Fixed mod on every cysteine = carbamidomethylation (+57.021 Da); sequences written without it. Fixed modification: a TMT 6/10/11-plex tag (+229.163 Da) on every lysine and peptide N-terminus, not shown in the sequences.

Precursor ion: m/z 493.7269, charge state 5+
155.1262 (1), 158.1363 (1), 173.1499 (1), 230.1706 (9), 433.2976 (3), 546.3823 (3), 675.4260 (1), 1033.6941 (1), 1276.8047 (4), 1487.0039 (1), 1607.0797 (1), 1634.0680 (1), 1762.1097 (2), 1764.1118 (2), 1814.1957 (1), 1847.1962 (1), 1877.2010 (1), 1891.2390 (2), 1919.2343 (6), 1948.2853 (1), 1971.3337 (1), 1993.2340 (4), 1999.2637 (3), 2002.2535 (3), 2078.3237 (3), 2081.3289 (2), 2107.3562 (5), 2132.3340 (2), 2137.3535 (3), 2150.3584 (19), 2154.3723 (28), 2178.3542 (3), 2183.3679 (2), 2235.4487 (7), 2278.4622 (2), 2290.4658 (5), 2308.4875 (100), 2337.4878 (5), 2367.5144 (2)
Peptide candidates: {"MLKKPKFELGK": "90%"}
Formula: C102[13C]20H207N20[15N]5O24S | Calculated monoisotopic mass: 2463.5989 Da | Mass error: -0.3 ppm | Share of listed intensity explained: 12% | From protein: Small ribosomal subunit protein eS1 (RPS3A, P61247) | Species: Homo sapiens | Precursor neutral mass: 2463.598 Da | Residues whose order the peaks leave open: M1-K3, P5-F7, G10-K11
Identified fragments: 230.17 = intact tag | 433.30 = y2 | 546.38 = y3 | 675.43 = y4 | 1276.80 = y7 | 1634.07 = y8 | 1891.24 = a8 | 1919.23 = b8

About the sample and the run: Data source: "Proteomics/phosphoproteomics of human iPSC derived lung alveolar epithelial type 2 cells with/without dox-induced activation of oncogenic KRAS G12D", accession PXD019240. Species: Homo sapiens. The sample: strain: iPSC line with NKX2-1 GFP and SFTPC tdTomato reporters; material: iPSC-derived alveolar epithelial type 2 cells; genotype: doxycycline-inducible KRAS G12D in AAVS1; extract: phosphopeptide enrichment; tmt mix: doxycycline vs vehicle. Proteins were proteolysed with trypsin. The data come from Q Exactive HF-X. Where isotope peaks gave a fragment's charge, it was converted to its singly charged m/z.